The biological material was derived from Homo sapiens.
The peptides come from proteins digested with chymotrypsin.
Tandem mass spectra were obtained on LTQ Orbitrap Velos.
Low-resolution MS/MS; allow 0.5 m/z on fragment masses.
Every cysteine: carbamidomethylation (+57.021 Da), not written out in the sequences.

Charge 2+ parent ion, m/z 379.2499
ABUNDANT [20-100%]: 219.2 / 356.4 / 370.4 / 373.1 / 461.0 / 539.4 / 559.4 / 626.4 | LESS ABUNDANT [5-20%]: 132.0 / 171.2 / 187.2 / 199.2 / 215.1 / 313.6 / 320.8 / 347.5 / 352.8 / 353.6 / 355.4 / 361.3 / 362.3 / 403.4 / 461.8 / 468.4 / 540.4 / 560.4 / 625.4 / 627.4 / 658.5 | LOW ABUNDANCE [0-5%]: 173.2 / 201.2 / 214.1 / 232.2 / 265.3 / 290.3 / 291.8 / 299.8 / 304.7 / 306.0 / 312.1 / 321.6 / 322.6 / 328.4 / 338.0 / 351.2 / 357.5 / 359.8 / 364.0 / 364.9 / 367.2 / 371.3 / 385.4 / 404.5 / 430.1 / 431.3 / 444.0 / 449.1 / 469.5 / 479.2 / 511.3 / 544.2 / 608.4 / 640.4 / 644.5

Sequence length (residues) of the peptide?
Residues: 7.

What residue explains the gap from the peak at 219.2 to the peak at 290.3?
Delta = 71.1; match: alanine (A) (residue mass 71.0).

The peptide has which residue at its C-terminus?
L/I = leucine or isoleucine.

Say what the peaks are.
219.2 -> y2; 290.3 -> y3; 403.4 -> y4; 559.4 -> y5; 658.5 -> y6; 199.2 -> b2; 355.4 -> b3; 468.4 -> b4; 539.4 -> b5; 626.4 -> b6; 201.2 -> y2-H2O; 640.4 -> y6-H2O; 608.4 -> b6-H2O; 171.2 -> a2; 370.4 -> precursor-H2O++; 469.5 -> b4 isotope; 540.4 -> b5 isotope; 560.4 -> y5 isotope; 627.4 -> b6 isotope

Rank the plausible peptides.
VVRIASL
Assignment confidence: 0.99

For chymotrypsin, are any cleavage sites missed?
No missed sites.

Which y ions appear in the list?
y2, y3, y4, y5 and y6.